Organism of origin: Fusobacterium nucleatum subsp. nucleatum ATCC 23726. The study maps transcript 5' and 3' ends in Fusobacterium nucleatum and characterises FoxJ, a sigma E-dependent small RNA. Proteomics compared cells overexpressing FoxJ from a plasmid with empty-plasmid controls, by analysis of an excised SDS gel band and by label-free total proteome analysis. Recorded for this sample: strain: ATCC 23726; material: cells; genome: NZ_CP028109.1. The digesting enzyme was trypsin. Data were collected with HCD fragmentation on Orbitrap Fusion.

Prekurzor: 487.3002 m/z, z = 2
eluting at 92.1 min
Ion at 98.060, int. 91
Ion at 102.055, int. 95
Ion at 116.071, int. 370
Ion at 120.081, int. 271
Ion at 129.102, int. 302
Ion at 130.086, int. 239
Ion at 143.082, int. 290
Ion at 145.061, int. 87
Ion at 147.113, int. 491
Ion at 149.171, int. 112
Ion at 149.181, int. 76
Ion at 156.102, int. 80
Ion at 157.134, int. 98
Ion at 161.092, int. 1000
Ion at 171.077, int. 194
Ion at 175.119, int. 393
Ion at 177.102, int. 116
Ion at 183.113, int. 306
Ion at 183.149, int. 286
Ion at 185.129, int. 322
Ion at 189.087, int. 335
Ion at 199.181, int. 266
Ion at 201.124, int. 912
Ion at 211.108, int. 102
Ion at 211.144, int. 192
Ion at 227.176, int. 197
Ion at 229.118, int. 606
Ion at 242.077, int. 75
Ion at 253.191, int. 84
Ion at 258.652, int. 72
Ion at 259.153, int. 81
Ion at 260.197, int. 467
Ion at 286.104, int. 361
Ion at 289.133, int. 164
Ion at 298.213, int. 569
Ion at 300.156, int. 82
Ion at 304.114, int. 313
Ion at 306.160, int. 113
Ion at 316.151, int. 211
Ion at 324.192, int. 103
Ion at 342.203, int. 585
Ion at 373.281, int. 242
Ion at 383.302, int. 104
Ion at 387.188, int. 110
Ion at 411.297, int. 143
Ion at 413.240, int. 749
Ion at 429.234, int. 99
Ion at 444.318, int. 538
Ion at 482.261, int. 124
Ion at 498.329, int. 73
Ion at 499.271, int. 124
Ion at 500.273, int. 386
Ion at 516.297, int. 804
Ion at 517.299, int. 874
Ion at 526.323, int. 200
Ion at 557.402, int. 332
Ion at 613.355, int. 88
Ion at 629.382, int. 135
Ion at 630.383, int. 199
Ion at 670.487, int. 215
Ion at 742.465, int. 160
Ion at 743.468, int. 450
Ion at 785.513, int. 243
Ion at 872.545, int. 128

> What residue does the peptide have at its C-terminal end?
Lysine, written K.

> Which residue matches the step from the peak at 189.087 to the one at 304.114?
The separation is 115.027, consistent with aspartate (D) at residue mass 115.027.

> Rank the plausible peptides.
TSDLIALIK
Match confidence: 0.99

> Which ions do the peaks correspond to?
161.092 a2, 413.240 internal DLIA, 298.213 internal LIA, 444.318 y4, 147.113 y1, 260.197 y2, 286.104 b3-H2O, 189.087 b2, 557.402 y5, 304.114 b3, 129.102 y1-H2O, 785.513 y7, 373.281 y3, 130.086 y1-NH3, 670.487 y6, 316.151 internal SDL, 171.077 b2-H2O, 411.297 internal LIAL, 872.545 y8, 429.234 internal SDLI
Probably co-isolated: EVLLPIMR/2 at m/z 485.79, with 175.119 y1, 229.118 b2, 306.160 y2, 342.203 b3, 516.297 y4, 629.382 y5, 742.465 y6